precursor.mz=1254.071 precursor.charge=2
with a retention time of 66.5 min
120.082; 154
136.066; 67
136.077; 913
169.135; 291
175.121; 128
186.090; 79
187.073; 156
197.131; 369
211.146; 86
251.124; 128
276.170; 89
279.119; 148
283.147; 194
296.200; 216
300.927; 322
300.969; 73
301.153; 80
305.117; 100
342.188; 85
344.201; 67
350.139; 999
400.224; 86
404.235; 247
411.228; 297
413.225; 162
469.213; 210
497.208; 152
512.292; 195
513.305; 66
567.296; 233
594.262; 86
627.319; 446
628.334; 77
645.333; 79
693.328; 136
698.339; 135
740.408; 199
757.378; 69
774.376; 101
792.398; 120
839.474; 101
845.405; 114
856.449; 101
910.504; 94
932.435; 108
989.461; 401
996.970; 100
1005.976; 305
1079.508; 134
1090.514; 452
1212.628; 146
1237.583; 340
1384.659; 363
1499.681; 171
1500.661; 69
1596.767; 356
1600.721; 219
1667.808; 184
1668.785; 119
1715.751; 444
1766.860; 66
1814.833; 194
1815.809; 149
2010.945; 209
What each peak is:
- y1, 175.12
- y2, 276.17
- y4, 404.24
- y5, 567.30
- y6, 698.34
- y7, 845.41
- y8, 932.44
- y9, 989.46
- y10, 1090.51
- y11, 1237.58
- y12, 1384.66
- y13, 1499.68
- y14, 1600.72
- y15, 1715.75
- y16, 1814.83
- y18, 2010.95
- y18²⁺, 1005.98
- y19²⁺, 1079.51
- b2, 187.07
- b3, 350.14
- b4, 497.21
- b5, 594.26
- b6, 693.33
- b7, 792.40
- y18-H2O²⁺, 996.97
- a4, 469.21
- internal PV-CO, 169.14
- internal PV, 197.13
- internal FM-CO, 251.12
- internal FM, 279.12
- internal PVV, 296.20
- internal FPV, 344.20
- internal PVVD, 411.23
- imm. F, 120.08
- imm. Y, 136.08
Possible sequences:
- GEYFPVVDTDFFTGSFMYGATR (confidence 90%)
Matched intensity: 69%
Cleavages seen: 19 of 21
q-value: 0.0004
From protein: Uncharacterized protein (KIJ12_01765, A0A9Q3SX94)
Species: Leuconostoc gasicomitatum
Stretches of unproven order: G1-E2, G19-A20

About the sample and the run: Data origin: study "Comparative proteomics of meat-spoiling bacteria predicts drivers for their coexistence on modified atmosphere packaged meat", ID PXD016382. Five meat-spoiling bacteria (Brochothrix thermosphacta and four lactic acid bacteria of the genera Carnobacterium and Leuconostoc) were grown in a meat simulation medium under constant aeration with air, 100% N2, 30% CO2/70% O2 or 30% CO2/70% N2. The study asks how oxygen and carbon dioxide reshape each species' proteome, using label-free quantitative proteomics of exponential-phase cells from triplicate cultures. Experimental condition: material: bacterial cells; medium: meat simulation medium; time: exponential growth phase. Proteolysis: trypsin. Spectra were recorded on Q Exactive HF-X using HCD fragmentation.